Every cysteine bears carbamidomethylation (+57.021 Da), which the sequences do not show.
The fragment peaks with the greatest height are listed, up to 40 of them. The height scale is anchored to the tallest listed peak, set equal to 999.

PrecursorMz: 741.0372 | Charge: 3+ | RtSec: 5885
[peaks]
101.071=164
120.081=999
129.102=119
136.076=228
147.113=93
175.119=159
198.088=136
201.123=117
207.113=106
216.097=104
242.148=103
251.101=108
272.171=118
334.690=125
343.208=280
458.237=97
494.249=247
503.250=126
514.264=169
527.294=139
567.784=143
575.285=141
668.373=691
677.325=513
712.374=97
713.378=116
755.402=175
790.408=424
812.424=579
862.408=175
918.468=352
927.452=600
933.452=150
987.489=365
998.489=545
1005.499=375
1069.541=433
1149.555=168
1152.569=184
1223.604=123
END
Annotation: 101.071 Imm-Q | 120.081 Imm-F | 136.076 Imm-Y | 175.119 y1 | 198.088 internal QS-18 | 216.097 internal QS | 242.148 internal LQ | 272.171 y2 | 334.690 y6(2+) | 343.208 y3 | 458.237 y4 | 494.249 b8-18(2+) | 503.250 b8(2+) | 514.264 b4 | 567.784 b9-18(2+) | 668.373 y6 | 677.325 b5 | 755.402 y7 | 790.408 b6 | 812.424 y8 | 918.468 b7 | 927.452 y9 | 987.489 b8-18 | 998.489 y10 | 1005.499 b8 | 1152.569 b9 | 1223.604 b10
Shortlist:
1. RDEIYLQSFAADGSPLDAPR - 99%
Monoisotopic mass: 2220.0811 Da
Error: +3.9 ppm
Matched intensity: 81%
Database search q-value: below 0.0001
Measured neutral mass: 2220.090 Da

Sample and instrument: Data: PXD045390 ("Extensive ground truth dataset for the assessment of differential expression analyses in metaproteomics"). A ground-truth metaproteomics dataset built to benchmark statistical methods for differential protein abundance. Six microbes were grown in biological quadruplicate under one or two conditions (temperature, light, medium, or closely related strains) and their peptides were mixed at defined ratios into three background matrices (mouse feces, sterile corn root, gnotobiotic mouse feces), giving 13 mixes of different complexity in quadruplicate; pure cultures were also measured. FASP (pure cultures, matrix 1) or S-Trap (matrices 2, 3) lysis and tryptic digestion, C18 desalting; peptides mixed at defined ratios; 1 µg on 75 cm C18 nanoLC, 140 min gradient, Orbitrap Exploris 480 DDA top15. Enzyme: trypsin. MS2 spectra: HCD, acquired on Orbitrap Exploris 480.